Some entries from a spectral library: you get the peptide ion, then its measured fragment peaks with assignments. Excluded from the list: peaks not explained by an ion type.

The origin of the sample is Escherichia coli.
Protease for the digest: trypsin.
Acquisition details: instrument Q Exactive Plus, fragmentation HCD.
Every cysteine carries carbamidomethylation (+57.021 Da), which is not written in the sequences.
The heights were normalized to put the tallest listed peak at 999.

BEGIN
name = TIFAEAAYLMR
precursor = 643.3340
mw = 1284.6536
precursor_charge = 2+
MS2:
m/z=102.055 | ab=41 | ann=immonium E
m/z=104.053 | ab=41 | ann=immonium M
m/z=120.081 | ab=284 | ann=immonium F
m/z=136.076 | ab=66 | ann=immonium Y
m/z=173.092 | ab=11 | ann=internal AE-CO
m/z=175.119 | ab=118 | ann=y1
m/z=187.144 | ab=999 | ann=a2
m/z=191.118 | ab=113 | ann=internal FA-CO
m/z=197.129 | ab=20 | ann=b2-H2O
m/z=201.087 | ab=29 | ann=internal AE
m/z=215.139 | ab=333 | ann=b2
m/z=219.113 | ab=117 | ann=internal FA
m/z=233.164 | ab=24 | ann=internal IF-CO
m/z=261.160 | ab=18 | ann=internal IF
m/z=272.122 | ab=18 | ann=internal AEA
m/z=306.160 | ab=38 | ann=y2
m/z=348.155 | ab=53 | ann=internal FAE
m/z=362.208 | ab=73 | ann=b3
m/z=419.242 | ab=35 | ann=y3
m/z=433.244 | ab=12 | ann=b4
m/z=582.307 | ab=109 | ann=y4
m/z=615.315 | ab=10 | ann=b6-H2O
m/z=653.346 | ab=162 | ann=y5
m/z=724.382 | ab=236 | ann=y6
m/z=853.423 | ab=274 | ann=y7
m/z=924.460 | ab=243 | ann=y8
m/z=1071.529 | ab=501 | ann=y9
END
Assignment confidence: firm, 99%

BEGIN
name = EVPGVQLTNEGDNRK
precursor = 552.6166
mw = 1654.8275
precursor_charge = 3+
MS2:
m/z=129.102 | ab=460 | ann=y1-H2O
m/z=130.086 | ab=67 | ann=y1-NH3
m/z=147.112 | ab=171 | ann=y1
m/z=201.124 | ab=999 | ann=a2
m/z=211.107 | ab=151 | ann=b2-H2O
m/z=229.118 | ab=148 | ann=b2
m/z=254.150 | ab=341 | ann=internal VPG
m/z=382.207 | ab=264 | ann=internal PGVQ
m/z=416.698 | ab=52 | ann=y7++
m/z=417.257 | ab=181 | ann=y3
m/z=476.579 | ab=409 | ann=y13+++
m/z=495.293 | ab=170 | ann=internal PGVQL
m/z=523.766 | ab=45 | ann=y9++
m/z=532.288 | ab=42 | ann=y4
m/z=578.794 | ab=38 | ann=y10-H2O++
m/z=579.281 | ab=63 | ann=y10-NH3++
m/z=587.796 | ab=80 | ann=y10++
m/z=589.303 | ab=255 | ann=y5
m/z=596.338 | ab=47 | ann=internal PGVQLT
m/z=637.335 | ab=63 | ann=y11++
m/z=665.839 | ab=181 | ann=y12++
m/z=705.350 | ab=64 | ann=y13-H2O++
m/z=714.365 | ab=571 | ann=y13++
m/z=718.354 | ab=47 | ann=y6
m/z=832.392 | ab=145 | ann=y7
m/z=933.445 | ab=154 | ann=y8
m/z=1046.529 | ab=54 | ann=y9
END
Assignment confidence: firm, 99%

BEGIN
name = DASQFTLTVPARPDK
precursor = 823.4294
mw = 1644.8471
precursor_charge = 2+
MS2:
m/z=120.080 | ab=21 | ann=immonium F
m/z=129.102 | ab=101 | ann=y1-H2O
m/z=130.086 | ab=19 | ann=y1-NH3
m/z=147.112 | ab=65 | ann=y1
m/z=159.077 | ab=119 | ann=a2
m/z=173.127 | ab=22 | ann=internal TV-CO
m/z=187.071 | ab=164 | ann=b2
m/z=187.143 | ab=61 | ann=internal TL-CO
m/z=198.086 | ab=29 | ann=internal SQ-H2O
m/z=201.124 | ab=63 | ann=internal TV
m/z=215.139 | ab=62 | ann=internal TL
m/z=216.097 | ab=105 | ann=internal SQ
m/z=256.092 | ab=56 | ann=b3-H2O
m/z=274.104 | ab=78 | ann=b3
m/z=276.134 | ab=23 | ann=internal QF
m/z=359.193 | ab=70 | ann=y3
m/z=384.151 | ab=122 | ann=b4-H2O
m/z=402.160 | ab=163 | ann=b4
m/z=521.235 | ab=30 | ann=a5
m/z=537.279 | ab=66 | ann=internal PARPD
m/z=549.226 | ab=122 | ann=b5
m/z=632.268 | ab=80 | ann=b6-H2O
m/z=650.280 | ab=65 | ann=b6
m/z=666.363 | ab=26 | ann=y6-NH3
m/z=678.367 | ab=20 | ann=y12-NH3++
m/z=683.382 | ab=999 | ann=y6
m/z=686.881 | ab=22 | ann=y12++
m/z=730.399 | ab=78 | ann=y13++
m/z=745.352 | ab=37 | ann=b7-H2O
m/z=763.365 | ab=29 | ann=b7
m/z=765.918 | ab=27 | ann=y14++
m/z=782.455 | ab=268 | ann=y7
m/z=814.423 | ab=135 | ann=precursor-H2O++
m/z=846.394 | ab=83 | ann=b8-H2O
m/z=864.415 | ab=19 | ann=b8
m/z=883.500 | ab=534 | ann=y8
m/z=945.466 | ab=54 | ann=b9-H2O
m/z=996.583 | ab=302 | ann=y9
m/z=1097.629 | ab=501 | ann=y10
m/z=1244.695 | ab=257 | ann=y11
m/z=1287.671 | ab=73 | ann=b12
END
Assignment confidence: firm, 99%

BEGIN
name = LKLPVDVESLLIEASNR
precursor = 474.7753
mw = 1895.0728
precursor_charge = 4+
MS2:
m/z=173.128 | ab=42 | ann=internal SL-CO
m/z=175.119 | ab=202 | ann=y1
m/z=187.108 | ab=62 | ann=internal VD-CO
m/z=197.128 | ab=51 | ann=internal PV
m/z=201.123 | ab=31 | ann=internal SL
m/z=215.102 | ab=35 | ann=internal VD
m/z=215.139 | ab=50 | ann=internal IE-CO
m/z=229.119 | ab=43 | ann=internal VE
m/z=242.186 | ab=60 | ann=b2
m/z=243.134 | ab=133 | ann=internal IE
m/z=272.134 | ab=33 | ann=y2-NH3
m/z=289.162 | ab=38 | ann=y2
m/z=312.157 | ab=140 | ann=internal PVD
m/z=376.193 | ab=350 | ann=y3
m/z=447.231 | ab=732 | ann=y4
m/z=540.269 | ab=61 | ann=internal PVDVE
m/z=558.266 | ab=159 | ann=y5-H2O
m/z=576.273 | ab=999 | ann=y5
m/z=666.420 | ab=141 | ann=b6
m/z=689.355 | ab=278 | ann=y6
m/z=963.548 | ab=123 | ann=b9-H2O
m/z=981.554 | ab=51 | ann=b9
m/z=1094.645 | ab=150 | ann=b10
END
Assignment confidence: firm, 99%